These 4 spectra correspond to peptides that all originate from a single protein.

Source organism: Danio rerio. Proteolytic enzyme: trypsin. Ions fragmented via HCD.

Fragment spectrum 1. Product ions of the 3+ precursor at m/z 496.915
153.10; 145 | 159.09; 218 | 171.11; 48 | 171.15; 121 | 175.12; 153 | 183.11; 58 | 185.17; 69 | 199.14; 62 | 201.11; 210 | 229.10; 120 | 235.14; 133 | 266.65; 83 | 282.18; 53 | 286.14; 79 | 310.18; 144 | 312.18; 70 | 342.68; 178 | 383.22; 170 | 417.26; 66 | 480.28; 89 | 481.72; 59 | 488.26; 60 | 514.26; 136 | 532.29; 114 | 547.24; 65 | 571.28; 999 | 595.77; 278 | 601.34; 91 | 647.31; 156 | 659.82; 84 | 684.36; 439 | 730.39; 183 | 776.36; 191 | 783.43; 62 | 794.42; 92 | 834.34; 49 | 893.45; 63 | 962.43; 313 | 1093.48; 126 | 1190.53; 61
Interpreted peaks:
153.10 → b2-H2O
159.09 → imm W
171.11 → b2
266.65 → y4++
282.18 → b3-NH3
417.26 → y3
481.72 → y7++
532.29 → y4
547.24 → y8++
595.77 → y9++
647.31 → y5
659.82 → y10++
776.36 → y6
962.43 → y7
1093.48 → y8
1190.53 → y9
Proposed peptides:
1) GIKPMWEDDRNK 99%

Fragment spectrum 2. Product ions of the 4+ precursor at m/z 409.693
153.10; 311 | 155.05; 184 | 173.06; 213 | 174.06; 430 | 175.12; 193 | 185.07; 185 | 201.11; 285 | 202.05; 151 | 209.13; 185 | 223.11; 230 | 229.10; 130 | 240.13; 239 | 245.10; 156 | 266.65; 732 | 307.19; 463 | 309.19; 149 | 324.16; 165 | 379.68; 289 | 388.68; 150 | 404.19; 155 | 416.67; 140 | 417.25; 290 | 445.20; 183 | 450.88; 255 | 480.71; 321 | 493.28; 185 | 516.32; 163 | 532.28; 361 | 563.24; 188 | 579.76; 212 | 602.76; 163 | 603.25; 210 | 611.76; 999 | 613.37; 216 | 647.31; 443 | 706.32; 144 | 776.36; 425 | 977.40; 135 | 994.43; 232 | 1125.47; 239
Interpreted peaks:
155.05 → b2-H2O
173.06 → b2
201.11 → internal-PM-CO
209.13 → y3++
229.10 → internal-PM
266.65 → y4++
324.16 → y5++
379.68 → y6-H2O++
388.68 → y6++
417.25 → y3
450.88 → y10+++
493.28 → b5-H2O
532.28 → y4
563.24 → y8++
602.76 → y9-H2O++
603.25 → y9-NH3++
611.76 → y9++
647.31 → y5
776.36 → y6
977.40 → y7-NH3
994.43 → y7
1125.47 → y8
Proposed peptides:
1) DGIKPMW(+31.99)EDDRNK 90%

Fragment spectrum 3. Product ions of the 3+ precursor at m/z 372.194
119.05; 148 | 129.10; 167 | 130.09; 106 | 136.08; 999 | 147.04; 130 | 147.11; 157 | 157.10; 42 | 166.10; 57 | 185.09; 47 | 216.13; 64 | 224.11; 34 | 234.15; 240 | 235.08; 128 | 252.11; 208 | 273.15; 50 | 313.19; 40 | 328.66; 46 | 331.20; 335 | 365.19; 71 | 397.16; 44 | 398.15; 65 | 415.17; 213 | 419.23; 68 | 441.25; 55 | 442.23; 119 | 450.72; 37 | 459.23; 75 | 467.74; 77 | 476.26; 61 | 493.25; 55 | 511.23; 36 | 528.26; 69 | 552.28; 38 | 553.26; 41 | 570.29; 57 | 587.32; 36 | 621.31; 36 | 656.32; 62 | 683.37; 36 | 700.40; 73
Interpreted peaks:
129.10 → y1-H2O
130.09 → y1-NH3
136.08 → imm Y
147.11 → y1
157.10 → y3-H2O++
166.10 → y3++
185.09 → internal-PS
216.13 → y2-H2O
224.11 → internal-NH-CO
234.15 → y2
252.11 → internal-NH
313.19 → y3-H2O
328.66 → b5++
331.20 → y3
365.19 → internal-NHI
397.16 → b3-H2O
398.15 → b3-NH3
415.17 → b3
419.23 → y7++
441.25 → y4-H2O
442.23 → y4-NH3
467.74 → y8-NH3++
476.26 → y8++
493.25 → internal-NHIQ
511.23 → b4-NH3
528.26 → b4
570.29 → y5-NH3
587.32 → y5
656.32 → b5
683.37 → y6-NH3
700.40 → y6
Proposed peptides:
1) YNHIQQPSK 99%

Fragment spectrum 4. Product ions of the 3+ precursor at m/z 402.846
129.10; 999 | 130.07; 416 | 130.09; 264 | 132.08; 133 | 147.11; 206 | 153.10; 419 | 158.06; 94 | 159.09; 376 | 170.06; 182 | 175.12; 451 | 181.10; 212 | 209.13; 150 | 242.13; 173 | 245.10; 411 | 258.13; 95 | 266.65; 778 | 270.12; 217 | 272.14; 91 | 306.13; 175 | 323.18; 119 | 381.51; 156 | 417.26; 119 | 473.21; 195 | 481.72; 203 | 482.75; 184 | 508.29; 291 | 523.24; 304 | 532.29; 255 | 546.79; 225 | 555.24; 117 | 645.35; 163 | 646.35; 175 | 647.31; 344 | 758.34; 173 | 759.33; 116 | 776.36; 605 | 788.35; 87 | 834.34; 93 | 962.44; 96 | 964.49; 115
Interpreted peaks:
129.10 → y1-H2O
130.09 → y1-NH3
147.11 → y1
159.09 → imm W
181.10 → b2-CH4SO
209.13 → y3++
245.10 → b2
258.13 → y4-NH3++
266.65 → y4++
272.14 → internal-DR
381.51 → prec-CH4SO+++
417.26 → y3
473.21 → y7-NH3++
481.72 → y7++
523.24 → y8-CH4SO++
532.29 → y4
555.24 → y8++
647.31 → y5
758.34 → y6-H2O
759.33 → y6-NH3
776.36 → y6
962.44 → y7
Proposed peptides:
1) PM(+15.99)WEDDRNK 98%

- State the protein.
  Eukaryotic translation initiation factor 4E family member 1c isoform X1 (eif4e1c, A0AC58H109).

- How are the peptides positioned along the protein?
  YNHIQQPSK (89-97), DGIKPMWEDDRNK (109-121), GIKPMWEDDRNK (110-121), PMWEDDRNK (113-121).

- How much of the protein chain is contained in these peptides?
  Together they cover 22 out of 264 residues (8%).